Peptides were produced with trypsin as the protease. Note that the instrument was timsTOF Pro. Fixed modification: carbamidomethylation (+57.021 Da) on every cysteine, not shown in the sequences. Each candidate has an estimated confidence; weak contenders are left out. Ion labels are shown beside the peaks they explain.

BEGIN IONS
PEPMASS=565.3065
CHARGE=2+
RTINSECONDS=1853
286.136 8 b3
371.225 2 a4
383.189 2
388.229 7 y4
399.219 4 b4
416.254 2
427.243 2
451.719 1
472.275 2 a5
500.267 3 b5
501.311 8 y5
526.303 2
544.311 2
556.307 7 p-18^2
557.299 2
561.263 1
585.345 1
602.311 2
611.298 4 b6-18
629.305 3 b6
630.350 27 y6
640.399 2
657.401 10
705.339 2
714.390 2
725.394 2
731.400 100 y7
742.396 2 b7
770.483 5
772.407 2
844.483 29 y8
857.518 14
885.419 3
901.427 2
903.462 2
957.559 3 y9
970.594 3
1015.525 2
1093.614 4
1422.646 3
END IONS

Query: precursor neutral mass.
From (m/z − 1.00728) × 2 we get 1128.598 Da.

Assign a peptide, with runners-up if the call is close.
- GDLITEIGVGR, very high

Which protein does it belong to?
peptidylprolyl isomerase (PDIGIT_LOCUS10654, A0A9W4UMF2), residues 51 to 61.

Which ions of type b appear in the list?
b3, b4, b5, b6 and b7.

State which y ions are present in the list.
y4, y5, y6, y7, y8 and y9.